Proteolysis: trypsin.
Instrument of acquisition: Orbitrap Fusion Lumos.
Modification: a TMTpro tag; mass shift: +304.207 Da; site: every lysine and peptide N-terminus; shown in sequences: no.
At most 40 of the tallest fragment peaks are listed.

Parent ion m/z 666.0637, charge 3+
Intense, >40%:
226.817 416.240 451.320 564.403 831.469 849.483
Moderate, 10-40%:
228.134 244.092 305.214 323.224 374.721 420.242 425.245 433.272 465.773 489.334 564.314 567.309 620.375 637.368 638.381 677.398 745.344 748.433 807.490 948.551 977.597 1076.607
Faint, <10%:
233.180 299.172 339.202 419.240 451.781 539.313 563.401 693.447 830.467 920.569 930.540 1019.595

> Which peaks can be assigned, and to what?
451.320 -> y1 +K, 564.403 -> y2 +I, 693.447 -> y3 +E, 807.490 -> y4 +N, 920.569 -> y5 +L, 977.597 -> y6 +G, 489.334 -> b2 +LA, 620.375 -> b3 +M, 677.398 -> b4 +G, 748.433 -> b5 +A, 849.483 -> b6 +T, 948.551 -> b7 +V, 1019.595 -> b8 +A, 1076.607 -> b9 +G, 451.781 -> y5-18(2+), 831.469 -> b6-18, 930.540 -> b7-18, 228.134 -> int LN, 244.092 -> int NE, 305.214 -> intact tag

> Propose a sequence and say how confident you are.
#1 LAMGATVAGLNEIK: 0.99

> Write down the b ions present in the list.
b2, b3, b4, b5, b6, b7, b8 and b9.

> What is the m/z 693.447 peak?
m/z 693.447: y3, the last 3 residues (EIK), charge 1+.